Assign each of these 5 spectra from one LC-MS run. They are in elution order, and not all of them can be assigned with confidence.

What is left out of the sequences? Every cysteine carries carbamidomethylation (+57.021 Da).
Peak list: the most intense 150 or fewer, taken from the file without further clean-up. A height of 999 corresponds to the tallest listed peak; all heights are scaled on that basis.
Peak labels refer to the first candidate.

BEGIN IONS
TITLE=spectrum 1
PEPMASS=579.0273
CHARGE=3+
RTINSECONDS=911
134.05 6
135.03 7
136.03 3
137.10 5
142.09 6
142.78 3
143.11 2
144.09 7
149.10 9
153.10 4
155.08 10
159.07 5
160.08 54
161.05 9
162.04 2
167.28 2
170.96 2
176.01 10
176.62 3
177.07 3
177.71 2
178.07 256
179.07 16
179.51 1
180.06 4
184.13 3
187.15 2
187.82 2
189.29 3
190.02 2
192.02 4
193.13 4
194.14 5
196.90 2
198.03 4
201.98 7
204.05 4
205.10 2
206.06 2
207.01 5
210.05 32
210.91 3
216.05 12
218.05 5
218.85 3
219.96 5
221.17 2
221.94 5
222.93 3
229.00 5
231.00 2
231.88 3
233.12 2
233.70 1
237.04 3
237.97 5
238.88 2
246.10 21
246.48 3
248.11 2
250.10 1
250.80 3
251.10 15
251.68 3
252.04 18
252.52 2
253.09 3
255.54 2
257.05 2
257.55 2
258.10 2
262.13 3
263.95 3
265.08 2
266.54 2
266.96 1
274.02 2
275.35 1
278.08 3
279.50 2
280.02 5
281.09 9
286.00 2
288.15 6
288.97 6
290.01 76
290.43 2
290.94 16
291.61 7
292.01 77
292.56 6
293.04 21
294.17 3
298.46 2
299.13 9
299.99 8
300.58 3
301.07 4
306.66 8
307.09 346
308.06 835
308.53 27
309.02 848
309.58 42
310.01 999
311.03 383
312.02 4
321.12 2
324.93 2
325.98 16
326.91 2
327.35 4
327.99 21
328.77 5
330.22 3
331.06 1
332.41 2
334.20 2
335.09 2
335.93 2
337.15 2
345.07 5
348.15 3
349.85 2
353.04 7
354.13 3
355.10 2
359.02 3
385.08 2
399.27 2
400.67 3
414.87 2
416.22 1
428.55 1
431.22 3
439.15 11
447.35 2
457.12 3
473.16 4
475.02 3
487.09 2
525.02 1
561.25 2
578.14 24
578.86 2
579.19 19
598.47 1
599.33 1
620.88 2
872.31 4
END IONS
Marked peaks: -
Proposed sequence: no reliable match

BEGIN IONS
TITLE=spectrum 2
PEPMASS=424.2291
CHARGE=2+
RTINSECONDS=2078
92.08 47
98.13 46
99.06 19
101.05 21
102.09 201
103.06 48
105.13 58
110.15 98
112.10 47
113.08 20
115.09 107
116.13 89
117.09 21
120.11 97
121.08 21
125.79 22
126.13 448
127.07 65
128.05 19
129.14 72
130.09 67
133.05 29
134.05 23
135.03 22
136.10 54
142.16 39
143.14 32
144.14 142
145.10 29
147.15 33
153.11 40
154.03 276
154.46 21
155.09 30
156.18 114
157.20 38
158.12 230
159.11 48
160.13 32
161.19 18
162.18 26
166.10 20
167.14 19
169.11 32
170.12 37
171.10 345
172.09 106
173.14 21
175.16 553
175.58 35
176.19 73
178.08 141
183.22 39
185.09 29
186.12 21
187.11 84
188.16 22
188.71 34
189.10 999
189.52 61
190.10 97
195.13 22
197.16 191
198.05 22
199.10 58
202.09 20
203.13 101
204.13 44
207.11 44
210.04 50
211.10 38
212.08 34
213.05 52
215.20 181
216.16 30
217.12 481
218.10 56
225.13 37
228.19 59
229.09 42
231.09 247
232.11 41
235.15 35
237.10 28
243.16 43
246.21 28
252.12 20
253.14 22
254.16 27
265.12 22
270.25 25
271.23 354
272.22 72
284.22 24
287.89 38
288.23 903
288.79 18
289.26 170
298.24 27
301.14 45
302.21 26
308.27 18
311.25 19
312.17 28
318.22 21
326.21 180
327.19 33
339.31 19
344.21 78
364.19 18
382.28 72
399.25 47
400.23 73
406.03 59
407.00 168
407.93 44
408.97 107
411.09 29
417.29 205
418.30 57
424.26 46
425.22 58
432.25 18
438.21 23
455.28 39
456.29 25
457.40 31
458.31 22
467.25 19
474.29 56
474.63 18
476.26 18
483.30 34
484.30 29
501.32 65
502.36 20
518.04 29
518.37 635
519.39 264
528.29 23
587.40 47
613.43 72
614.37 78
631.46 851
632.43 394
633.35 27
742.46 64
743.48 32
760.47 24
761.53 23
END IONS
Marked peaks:
y1+ 175.16
y2+ 288.23
y3+ 417.29
y4+ 518.37
y5+ 631.46
y6+ 760.47
b2+ 217.12
y1-NH3+ 158.12
y2-NH3+ 271.23
y5-H2O+ 613.43
y6-H2O+ 742.46
b2-H2O+ 199.10
b3-H2O+ 312.17
a2+ 189.10
y3+ 13C 418.30
y4+ 13C 519.39
y5+ 13C 632.43
Proposed sequence: SEITELR - fairly high
Chemical formula: C35H62N10O14
Share of listed intensity explained: 45%

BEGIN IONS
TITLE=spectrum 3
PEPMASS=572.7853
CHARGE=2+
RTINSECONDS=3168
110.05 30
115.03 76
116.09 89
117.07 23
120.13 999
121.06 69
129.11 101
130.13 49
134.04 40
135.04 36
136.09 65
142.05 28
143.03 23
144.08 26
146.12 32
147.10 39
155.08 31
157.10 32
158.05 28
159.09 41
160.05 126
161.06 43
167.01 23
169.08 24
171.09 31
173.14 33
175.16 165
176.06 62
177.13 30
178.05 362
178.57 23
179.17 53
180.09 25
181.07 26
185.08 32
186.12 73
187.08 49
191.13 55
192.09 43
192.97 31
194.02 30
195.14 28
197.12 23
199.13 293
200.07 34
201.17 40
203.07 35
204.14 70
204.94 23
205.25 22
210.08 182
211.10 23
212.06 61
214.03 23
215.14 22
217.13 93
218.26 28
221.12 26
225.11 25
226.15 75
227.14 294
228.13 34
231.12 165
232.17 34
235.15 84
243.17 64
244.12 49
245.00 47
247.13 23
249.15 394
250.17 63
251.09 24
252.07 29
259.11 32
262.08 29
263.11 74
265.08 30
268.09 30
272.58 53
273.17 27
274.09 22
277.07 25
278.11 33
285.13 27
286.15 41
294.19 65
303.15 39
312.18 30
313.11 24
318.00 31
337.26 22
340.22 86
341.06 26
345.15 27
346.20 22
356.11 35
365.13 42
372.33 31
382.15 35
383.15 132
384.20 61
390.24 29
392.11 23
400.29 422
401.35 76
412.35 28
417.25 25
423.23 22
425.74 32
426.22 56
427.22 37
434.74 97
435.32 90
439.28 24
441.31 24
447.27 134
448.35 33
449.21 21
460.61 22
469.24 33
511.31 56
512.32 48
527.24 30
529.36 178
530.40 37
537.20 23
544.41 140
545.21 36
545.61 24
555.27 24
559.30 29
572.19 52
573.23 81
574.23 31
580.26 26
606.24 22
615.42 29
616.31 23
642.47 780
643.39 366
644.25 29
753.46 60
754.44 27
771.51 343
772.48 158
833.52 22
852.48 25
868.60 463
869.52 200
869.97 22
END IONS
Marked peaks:
y1+ 175.16
y3+ 400.29
y4+ 529.36
y5+ 642.47
y6+ 771.51
y7+ 868.60
y7++ 434.74
y4-H2O+ 511.31
y6-H2O+ 753.46
a2+ 249.15
immonium F 120.13
y3+ 13C 401.35
y4+ 13C 530.40
y5+ 13C 643.39
y6+ 13C 772.48
y7+ 13C 869.52
Proposed sequence: EFPELEPQR - high
Chemical formula: C51H77N13O17
Share of listed intensity explained: 42%

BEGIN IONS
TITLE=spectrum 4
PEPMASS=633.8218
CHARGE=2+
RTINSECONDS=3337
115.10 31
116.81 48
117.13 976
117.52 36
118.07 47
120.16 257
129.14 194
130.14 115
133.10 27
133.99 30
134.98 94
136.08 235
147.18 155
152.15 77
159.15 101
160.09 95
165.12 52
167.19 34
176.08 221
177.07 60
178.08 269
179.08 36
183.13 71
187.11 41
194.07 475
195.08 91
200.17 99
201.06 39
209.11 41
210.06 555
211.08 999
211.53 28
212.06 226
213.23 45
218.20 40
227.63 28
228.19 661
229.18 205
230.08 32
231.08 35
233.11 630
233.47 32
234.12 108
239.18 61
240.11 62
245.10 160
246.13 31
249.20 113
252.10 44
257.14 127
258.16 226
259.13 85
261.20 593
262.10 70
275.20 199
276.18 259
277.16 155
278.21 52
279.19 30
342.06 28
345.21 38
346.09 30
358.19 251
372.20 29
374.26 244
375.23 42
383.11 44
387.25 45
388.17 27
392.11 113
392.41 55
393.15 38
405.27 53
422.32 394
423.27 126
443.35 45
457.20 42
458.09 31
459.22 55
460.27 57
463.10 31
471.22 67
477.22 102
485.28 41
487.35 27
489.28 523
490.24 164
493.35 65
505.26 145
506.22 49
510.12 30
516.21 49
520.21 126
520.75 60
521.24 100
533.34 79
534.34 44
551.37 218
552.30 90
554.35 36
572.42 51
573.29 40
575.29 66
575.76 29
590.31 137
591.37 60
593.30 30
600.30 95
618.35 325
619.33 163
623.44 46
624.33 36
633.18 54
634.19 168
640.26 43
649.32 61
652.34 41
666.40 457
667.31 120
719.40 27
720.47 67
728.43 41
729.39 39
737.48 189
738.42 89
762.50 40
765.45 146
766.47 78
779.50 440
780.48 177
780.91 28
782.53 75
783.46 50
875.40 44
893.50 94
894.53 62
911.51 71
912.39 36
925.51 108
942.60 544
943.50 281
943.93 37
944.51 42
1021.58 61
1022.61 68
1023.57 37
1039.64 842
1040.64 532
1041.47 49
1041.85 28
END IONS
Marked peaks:
y1+ 147.18
y2+ 275.20
y3+ 422.32
y4+ 551.37
y5+ 666.40
y6+ 779.50
y7+ 942.60
y8+ 1039.64
b2+ 228.19
y1-H2O+ 129.14
y3-NH3+ 405.27
y4-H2O+ 533.34
y5-NH3+ 649.32
y7-NH3+ 925.51
y8-H2O+ 1021.58
y8-NH3+ 1022.61
b4-NH3+ 471.22
a2+ 200.17
immonium F 120.16
immonium Y 136.08
y3+ 13C 423.27
y4+ 13C 552.30
y5+ 13C 667.31
y6+ 13C 780.48
y7+ 13C 943.50
y8-NH3+ 13C 1023.57
y8+ 13C 1040.64
Proposed sequence: VQPYLDEFQK - high
Chemical formula: C59H87N13O18
Share of listed intensity explained: 32%

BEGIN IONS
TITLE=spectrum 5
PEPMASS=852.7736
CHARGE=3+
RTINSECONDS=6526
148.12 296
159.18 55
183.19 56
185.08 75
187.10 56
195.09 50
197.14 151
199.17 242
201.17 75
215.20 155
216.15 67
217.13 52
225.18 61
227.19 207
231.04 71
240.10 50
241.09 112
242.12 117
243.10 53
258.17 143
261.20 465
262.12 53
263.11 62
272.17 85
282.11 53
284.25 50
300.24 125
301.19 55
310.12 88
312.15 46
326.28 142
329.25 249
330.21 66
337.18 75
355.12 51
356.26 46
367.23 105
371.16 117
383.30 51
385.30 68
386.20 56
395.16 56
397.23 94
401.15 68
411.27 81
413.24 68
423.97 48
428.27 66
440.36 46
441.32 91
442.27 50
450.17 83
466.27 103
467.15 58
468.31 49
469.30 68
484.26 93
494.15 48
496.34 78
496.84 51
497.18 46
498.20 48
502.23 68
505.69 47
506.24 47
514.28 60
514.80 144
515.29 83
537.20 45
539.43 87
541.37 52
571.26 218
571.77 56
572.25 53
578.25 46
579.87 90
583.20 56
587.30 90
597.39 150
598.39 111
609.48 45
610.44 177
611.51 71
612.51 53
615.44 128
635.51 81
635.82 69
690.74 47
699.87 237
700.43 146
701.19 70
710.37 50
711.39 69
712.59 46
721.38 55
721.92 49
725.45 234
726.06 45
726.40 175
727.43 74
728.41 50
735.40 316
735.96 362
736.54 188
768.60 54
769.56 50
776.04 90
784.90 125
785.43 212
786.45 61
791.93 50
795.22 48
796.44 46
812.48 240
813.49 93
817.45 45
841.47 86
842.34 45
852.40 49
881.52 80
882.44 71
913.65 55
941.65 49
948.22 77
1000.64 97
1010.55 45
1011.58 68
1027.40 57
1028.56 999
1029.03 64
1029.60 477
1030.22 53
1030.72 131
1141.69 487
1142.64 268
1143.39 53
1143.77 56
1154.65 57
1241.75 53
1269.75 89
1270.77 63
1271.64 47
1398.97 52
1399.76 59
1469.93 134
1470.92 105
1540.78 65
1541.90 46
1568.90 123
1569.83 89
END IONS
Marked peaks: -
Proposed sequence: unassigned

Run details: Protease: trypsin. Dissociation method: HCD. Fragment tolerance: 0.5 m/z.